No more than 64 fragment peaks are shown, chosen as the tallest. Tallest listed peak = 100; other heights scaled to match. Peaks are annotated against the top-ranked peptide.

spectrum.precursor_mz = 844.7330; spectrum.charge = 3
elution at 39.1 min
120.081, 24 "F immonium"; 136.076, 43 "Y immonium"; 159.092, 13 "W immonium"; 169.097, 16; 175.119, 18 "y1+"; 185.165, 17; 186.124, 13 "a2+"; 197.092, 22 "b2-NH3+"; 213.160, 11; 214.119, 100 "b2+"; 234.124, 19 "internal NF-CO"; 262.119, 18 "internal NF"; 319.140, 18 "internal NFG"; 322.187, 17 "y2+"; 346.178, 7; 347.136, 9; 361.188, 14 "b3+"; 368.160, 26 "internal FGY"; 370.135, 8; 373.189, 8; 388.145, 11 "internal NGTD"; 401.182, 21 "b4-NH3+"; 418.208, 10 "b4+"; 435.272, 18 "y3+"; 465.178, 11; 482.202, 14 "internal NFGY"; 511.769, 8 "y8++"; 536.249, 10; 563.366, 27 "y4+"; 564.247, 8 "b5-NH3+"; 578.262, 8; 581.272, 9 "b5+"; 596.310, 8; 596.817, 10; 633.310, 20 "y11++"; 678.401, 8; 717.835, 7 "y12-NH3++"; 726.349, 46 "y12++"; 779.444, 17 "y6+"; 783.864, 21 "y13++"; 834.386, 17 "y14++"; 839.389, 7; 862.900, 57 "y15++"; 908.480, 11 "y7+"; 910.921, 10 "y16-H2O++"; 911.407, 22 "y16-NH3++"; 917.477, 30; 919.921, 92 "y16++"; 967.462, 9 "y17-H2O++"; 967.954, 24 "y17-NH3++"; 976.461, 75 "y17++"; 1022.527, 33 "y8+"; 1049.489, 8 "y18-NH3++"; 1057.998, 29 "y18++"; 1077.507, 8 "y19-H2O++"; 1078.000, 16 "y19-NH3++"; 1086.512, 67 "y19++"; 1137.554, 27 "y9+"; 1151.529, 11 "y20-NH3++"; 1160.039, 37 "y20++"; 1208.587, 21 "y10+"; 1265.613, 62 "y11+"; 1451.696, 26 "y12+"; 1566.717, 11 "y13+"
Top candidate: VNFGYLNGTDWGADNETDKLFR - 99%
Molecular formula: C113H162N30O37; Calculated monoisotopic mass: 2531.1717 Da; Bond coverage: 19 of 21; Protein match: TonB-dependent receptor (Celly_1047, F0RES1); Protein positions: 275-296; Organism: Cellulophaga lytica; Observed mass: 2531.177 Da

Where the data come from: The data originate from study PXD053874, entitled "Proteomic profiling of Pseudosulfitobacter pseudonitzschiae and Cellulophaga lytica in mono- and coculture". Organisms in this study: Cellulophaga lytica and Pseudosulfitobacter pseudonitzschiae. Recorded for this sample: material: cells from agar colonies; medium: RMAR agar (1.2% agar). Proteins were subjected to digestion with trypsin. Setup: Orbitrap Exploris 480, HCD.